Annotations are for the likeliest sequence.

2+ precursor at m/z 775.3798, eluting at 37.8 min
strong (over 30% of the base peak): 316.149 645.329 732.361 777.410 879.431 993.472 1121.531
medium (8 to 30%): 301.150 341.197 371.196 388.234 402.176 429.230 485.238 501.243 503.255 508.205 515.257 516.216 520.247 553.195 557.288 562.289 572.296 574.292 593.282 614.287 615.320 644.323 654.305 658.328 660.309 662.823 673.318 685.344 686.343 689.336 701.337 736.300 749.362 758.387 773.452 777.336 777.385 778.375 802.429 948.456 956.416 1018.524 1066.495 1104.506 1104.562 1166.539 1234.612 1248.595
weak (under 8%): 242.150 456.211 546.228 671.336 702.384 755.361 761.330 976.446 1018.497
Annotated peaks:
503.255	y4
574.292	y5 +A
645.329	y6 +A
732.361	y7 +S
879.431	y8 +F
993.472	y9 +N
1121.531	y10 +Q
1234.612	y11 +L
316.149	b3 +SVE
429.230	b4 +L
557.288	b5 +Q
671.336	b6 +N
976.446	y9-NH3
1104.506	y10-NH3
654.305	b6-NH3
242.150	int(LQ)
485.238	int(ELQN)
Proposed peptide: SVELQNFSAADVNR
Certainty: confident
Modified residues: none
Formula: C65H104N20O24
Precursor error: -5.3 ppm
Explained intensity: 48%
Backbone bonds with an ion: 8 of 13
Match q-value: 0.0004

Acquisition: The sample is from Arabidopsis thaliana. Experimental condition: extract: IgG bead affinity purification, in-gel tryptic digest. Protein digestion was performed with trypsin. MS used: maXis.